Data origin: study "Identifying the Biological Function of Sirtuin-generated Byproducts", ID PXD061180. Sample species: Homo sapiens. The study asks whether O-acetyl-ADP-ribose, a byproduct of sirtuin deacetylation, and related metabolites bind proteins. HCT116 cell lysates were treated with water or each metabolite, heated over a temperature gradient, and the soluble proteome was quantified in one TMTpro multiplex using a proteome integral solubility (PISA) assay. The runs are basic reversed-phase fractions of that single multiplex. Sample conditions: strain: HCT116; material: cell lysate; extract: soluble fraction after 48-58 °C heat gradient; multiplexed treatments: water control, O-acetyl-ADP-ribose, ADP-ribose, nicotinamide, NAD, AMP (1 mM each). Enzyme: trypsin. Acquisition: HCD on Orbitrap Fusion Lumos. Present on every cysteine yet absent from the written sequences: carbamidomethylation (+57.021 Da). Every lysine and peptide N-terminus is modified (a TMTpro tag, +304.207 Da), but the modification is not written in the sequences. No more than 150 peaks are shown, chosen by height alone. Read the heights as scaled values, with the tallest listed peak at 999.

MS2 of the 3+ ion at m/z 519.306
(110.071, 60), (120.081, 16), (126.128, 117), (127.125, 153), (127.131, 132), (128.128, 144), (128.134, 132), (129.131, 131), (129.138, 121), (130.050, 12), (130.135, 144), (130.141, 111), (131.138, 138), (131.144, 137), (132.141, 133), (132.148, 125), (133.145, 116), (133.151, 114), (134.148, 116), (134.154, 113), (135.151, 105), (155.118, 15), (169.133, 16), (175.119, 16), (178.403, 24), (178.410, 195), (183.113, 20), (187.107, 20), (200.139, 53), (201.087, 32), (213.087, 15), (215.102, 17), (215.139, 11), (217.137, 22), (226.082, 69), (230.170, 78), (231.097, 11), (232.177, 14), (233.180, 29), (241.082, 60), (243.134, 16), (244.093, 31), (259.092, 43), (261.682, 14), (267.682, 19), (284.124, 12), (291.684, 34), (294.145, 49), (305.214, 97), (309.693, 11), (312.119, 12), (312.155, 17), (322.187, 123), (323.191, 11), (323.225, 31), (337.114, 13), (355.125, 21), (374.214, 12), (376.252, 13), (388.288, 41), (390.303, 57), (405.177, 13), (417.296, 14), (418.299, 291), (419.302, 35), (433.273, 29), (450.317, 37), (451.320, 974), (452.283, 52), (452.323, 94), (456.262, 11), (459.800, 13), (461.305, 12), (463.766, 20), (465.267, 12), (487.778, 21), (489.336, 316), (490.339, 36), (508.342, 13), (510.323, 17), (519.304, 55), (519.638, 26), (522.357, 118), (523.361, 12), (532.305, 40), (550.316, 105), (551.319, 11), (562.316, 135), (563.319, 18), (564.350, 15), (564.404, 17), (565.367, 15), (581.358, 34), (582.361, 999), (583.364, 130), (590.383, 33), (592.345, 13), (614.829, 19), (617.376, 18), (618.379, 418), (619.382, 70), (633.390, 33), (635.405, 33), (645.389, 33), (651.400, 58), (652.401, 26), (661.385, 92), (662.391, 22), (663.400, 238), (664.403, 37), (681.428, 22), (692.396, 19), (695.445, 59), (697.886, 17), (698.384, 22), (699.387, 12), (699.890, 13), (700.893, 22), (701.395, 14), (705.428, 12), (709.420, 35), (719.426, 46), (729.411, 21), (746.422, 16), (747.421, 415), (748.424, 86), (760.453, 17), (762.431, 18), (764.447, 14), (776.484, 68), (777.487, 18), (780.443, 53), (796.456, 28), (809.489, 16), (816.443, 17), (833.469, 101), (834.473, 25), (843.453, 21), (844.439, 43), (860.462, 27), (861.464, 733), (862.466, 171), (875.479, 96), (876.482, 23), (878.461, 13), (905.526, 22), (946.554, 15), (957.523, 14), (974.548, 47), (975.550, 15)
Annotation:
reporter ion: 126.13
reporter ion: 127.13
reporter ion: 127.13
reporter ion: 128.13
reporter ion: 128.13
reporter ion: 129.13
reporter ion: 129.14
reporter ion: 130.14
reporter ion: 130.14
reporter ion: 131.14
reporter ion: 131.14
reporter ion: 132.14
reporter ion: 132.15
reporter ion: 133.15
reporter ion: 133.15
reporter ion: 134.15
reporter ion: 134.15
reporter ion: 135.15
y2++: 291.68
intact tag: 305.21
b1+: 433.27
y1+: 451.32
y1+ isotope: 452.32
parent+++: 519.30
parent+++ isotope: 519.64
b2+: 562.32
b2+ isotope: 563.32
y2-H2O+: 564.35
y2+: 582.36
y2+ isotope: 583.36
a3+: 633.39
b3+: 661.39
b3+ isotope: 662.39
y3+: 681.43
b4+: 760.45
y4+: 796.46
b5+: 875.48
b5+ isotope: 876.48
a6+: 946.55
b6-NH3+: 957.52
b6+: 974.55
b6+ isotope: 975.55
Peptide matches:
- QEVVDVMK - probable
Elemental formula: C56[13C]14H120N12[15N]4O20S
Calculated mass: 1554.8937 Da
Explained intensity: 48%
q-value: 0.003
From protein: Golgin subfamily A member 4 (GOLGA4, Q13439)
Organism: Homo sapiens
Stretches of unproven order: none
Probably mixed in: IAEENIMK, 3+, precursor 519.31. Ions: b2+ 489.34, b3+ 618.38, y3+ 695.45, b4+ 747.42, y4+ 809.49, b5+ 861.46